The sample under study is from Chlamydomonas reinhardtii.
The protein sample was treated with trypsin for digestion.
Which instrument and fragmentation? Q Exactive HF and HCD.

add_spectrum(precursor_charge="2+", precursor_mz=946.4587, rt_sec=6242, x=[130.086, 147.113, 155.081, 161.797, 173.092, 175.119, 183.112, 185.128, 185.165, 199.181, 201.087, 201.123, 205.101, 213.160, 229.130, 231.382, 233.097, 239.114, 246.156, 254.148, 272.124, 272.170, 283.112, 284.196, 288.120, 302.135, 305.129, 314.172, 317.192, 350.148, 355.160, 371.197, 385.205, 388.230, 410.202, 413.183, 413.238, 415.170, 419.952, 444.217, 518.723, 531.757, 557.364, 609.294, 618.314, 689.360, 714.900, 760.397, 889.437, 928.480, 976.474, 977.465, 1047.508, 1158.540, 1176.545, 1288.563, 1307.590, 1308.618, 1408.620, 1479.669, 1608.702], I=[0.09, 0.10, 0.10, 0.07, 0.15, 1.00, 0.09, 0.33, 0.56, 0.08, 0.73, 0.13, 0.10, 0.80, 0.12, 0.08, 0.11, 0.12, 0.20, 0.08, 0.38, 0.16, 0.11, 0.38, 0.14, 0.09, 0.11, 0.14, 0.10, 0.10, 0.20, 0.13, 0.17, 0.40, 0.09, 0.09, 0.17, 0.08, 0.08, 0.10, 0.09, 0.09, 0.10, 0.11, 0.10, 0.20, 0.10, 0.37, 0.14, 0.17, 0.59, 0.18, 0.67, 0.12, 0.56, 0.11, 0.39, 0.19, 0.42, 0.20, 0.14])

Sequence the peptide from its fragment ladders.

Precursor: m/z 946.4587; charge: 2+; neutral mass: 1890.903 Da.

In the y series, reading runs from the C-terminus and begins at water plus a proton (19.018):
y1 175.119: +156.101 = R
y2 246.156: +71.037 = A
y3 317.192: +71.036 = A
y4 388.230: +71.038 = A
y6 618.314: +230.084 = a gap consistent with E + T
y7 689.360: +71.046 = A
y8 760.397: +71.037 = A
y9 889.437: +129.040 = E
y10 976.474: +87.037 = S
y11 1047.508: +71.034 = A
y12 1176.545: +129.037 = E
y13 1307.590: +131.045 = M
y14 1408.620: +101.030 = T
y15 1479.669: +71.049 = A
y16 1608.702: +129.033 = E
From the end of the y ladder to the whole peptide (MH+): 283.21 = an unassigned stretch

b ions, from the N-terminus, starting at a proton (1.007):
b2 213.160: +212.153 = a gap consistent with L/I + V
b3 284.196: +71.036 = A
b4 413.238: +129.042 = E

From these steps alone: <gap 212.153>AEATMEASEAA<gap 230.084>AAAR.

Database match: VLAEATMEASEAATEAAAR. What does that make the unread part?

VL accounts for the 212.153 gap (calc. 212.152).
TE accounts for the 230.084 gap (calc. 230.090).
The peptide's calculated mass is 1890.899 Da.

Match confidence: 0.99
What each peak is: 175.119 [y1]; 246.156 [y2]; 317.192 [y3]; 388.230 [y4]; 618.314 [y6]; 689.360 [y7]; 760.397 [y8]; 889.437 [y9]; 976.474 [y10]; 1047.508 [y11]; 1176.545 [y12]; 1307.590 [y13]; 1408.620 [y14]; 1479.669 [y15]; 1608.702 [y16]; 213.160 [b2]; 284.196 [b3]; 413.238 [b4]; 229.130 [y2-NH3]; 371.197 [y4-NH3]; 1158.540 [y12-H2O]; 185.165 [a2]; 155.081 [AT-H2O internal]; 173.092 [AT internal]; 185.128 [LA internal]; 201.087 [AE internal]; 205.101 [TM-CO internal]; 233.097 [TM internal]; 272.124 [AEA internal]; 288.120 [EAS internal]; 302.135 [EAT internal]; 314.172 [LAE internal]; 385.205 [LAEA internal]